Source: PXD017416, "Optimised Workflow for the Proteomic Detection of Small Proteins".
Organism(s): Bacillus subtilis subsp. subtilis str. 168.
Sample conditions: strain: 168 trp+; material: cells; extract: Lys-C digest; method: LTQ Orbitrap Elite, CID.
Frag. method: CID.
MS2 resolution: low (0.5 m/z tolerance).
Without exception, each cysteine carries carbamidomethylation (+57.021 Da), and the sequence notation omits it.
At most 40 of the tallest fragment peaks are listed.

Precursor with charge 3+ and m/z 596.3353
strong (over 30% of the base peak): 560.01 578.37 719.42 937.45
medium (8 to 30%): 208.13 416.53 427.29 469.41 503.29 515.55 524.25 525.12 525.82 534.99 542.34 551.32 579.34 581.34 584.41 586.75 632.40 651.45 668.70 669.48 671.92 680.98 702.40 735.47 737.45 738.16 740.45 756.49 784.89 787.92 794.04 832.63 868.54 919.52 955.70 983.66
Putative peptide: LSLIELAQSISENAK(+43.01)K
Match confidence: strong, 90%
Modified residues: carbamylation on K15
Molecular formula: C77H135N21O27
Intensity explained: 69%
Bond coverage: 11 of 15
Source protein: Dihydrolipoyllysine-residue acetyltransferase component of acetoin cleaving system (acoC, O31550)
Precursor neutral mass: 1785.984 Da
Fragment ions: 427.29 [b4] | 469.41 [b9-H2O++] | 503.29 [y4] | 524.25 [y9++] | 525.82 [b10-H2O++] | 534.99 [b10++] | 560.01 [y10++] | 578.37 [b11++] | 632.40 [y5] | 651.45 [b6-H2O] | 669.48 [b6] | 671.92 [y12-H2O++] | 680.98 [y12++] | 702.40 [y6-NH3] | 719.42 [y6] | 735.47 [b14++] | 737.45 [y13++] | 740.45 [b7] | 794.04 [y14++] | 832.63 [y7] | 868.54 [b8] | 919.52 [y8] | 955.70 [b9]